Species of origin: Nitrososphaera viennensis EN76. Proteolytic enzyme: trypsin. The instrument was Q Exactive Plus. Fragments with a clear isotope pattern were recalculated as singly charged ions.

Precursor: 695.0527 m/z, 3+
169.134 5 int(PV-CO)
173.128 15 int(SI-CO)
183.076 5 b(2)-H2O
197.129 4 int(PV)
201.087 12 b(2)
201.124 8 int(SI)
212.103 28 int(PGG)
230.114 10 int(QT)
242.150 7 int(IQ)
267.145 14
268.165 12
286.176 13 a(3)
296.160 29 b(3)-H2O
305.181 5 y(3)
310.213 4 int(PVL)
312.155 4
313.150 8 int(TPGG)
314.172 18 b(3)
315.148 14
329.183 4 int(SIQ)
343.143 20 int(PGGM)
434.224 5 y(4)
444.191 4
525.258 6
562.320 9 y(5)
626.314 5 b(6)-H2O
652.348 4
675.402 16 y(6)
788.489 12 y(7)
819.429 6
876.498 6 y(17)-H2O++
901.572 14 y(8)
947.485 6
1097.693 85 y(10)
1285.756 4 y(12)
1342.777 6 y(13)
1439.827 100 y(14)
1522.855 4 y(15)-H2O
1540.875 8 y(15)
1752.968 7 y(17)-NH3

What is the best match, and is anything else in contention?
[Acetyl]-ASIQTTPGGMPVLILKEGTK
Match confidence: high
Lower-ranked matches: n/a

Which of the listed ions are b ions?
b2 and b3.

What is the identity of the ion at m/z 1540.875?
For m/z 1540.875, the assignment is y(15): the last 15 residues (TPGGMPVLILKEGTK), charge 1+.

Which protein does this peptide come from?
Archaeal thermosome (ths5, A0A060HJE7), residues 2 to 21.